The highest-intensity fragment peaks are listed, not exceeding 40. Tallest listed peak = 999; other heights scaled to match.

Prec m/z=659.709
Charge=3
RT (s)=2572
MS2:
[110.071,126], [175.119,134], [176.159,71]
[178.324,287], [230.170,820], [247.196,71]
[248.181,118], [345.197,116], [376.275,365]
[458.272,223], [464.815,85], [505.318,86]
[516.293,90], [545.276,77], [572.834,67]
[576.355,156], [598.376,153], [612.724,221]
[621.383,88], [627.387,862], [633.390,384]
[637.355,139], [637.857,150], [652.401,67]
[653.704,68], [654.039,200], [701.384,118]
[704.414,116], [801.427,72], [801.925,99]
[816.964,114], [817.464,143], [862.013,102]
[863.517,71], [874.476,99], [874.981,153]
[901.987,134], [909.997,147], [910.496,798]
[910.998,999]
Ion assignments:
cleaved tag	230.170
b1	345.197
y1	376.275
y2	505.318
b5²⁺	516.293
b3	545.276
b6²⁺	572.834
y3	576.355
b7²⁺	637.355
b7²⁺ isotope	637.857
y7²⁺	652.401
precursor-H2O³⁺	653.704
precursor-NH3³⁺	654.039
b8²⁺	701.384
y4	704.414
b10²⁺	801.427
b10²⁺ isotope	801.925
y10²⁺	816.964
y10²⁺ isotope	817.464
Best candidate: [TMT6plex]-DAQ[Deamidated]EK[TMT6plex]LEQAEK[TMT6plex] (confidence 0.95)
Modified residues: a TMT 6/10/11-plex tag on the N-terminus, deamidation on Q3, a TMT 6/10/11-plex tag on K5 and a TMT 6/10/11-plex tag on K11
Chemical formula: C77[13C]12H148N17[15N]3O29
Theoretical neutral mass: 1976.1035 Da
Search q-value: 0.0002
Species: Mus musculus
Residues the ladder does not order: A2-Q3

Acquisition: The sample analysed here came from Mus musculus. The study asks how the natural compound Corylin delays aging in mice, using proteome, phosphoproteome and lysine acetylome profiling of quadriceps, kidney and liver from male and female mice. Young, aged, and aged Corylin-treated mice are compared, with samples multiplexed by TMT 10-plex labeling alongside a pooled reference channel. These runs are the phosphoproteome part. Sample conditions: strain: C57BL/6J; material: quadriceps muscle; extract: TiO2 phosphopeptide enrichment (acetyl-lysine flow-through); sex: female; mixed groups: young, aged, aged + Corylin, pooled reference. Digested with trypsin. MS used: Orbitrap Fusion Lumos.